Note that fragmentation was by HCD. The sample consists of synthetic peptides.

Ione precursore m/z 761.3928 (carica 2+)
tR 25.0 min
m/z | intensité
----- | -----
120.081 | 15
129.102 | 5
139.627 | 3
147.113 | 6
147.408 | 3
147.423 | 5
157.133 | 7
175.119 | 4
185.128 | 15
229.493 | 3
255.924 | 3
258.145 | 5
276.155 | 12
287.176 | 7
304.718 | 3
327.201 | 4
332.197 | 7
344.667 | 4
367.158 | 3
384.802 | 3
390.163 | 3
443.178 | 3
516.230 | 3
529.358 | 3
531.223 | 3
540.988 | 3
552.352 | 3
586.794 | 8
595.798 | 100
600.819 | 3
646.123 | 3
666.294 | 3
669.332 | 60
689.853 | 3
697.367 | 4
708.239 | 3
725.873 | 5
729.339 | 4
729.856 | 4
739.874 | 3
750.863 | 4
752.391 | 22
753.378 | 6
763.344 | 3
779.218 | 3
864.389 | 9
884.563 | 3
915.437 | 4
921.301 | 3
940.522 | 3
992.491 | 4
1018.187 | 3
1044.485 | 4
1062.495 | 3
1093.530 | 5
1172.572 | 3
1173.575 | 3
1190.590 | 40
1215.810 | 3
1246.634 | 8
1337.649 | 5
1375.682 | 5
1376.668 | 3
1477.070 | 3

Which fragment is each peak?
y1 147.113; y2 276.155; y6 763.344; y7 864.389; y8 992.491; y9 1093.530; y10 1190.590; y10(2+) 595.798; y11 1337.649; y11(2+) 669.332; y12(2+) 725.873; b2 185.128; b3 332.197; b11 1246.634; b12 1375.682; y1-H2O 129.102; y2-H2O 258.145; y4-NH3 516.230; y10-H2O 1172.572; y10-H2O(2+) 586.794; a2 157.133; prec-H2O(2+) 752.391; int PTK 327.201; imm(F) 120.081; y10-H2O+i 1173.575

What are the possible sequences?
ALFPTKTTEQEEK, probability 99%

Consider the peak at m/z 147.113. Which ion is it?
m/z 147.113 is identified as y1, representing the last residue (K), charge 1+.

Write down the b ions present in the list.
b2, b3, b11 and b12.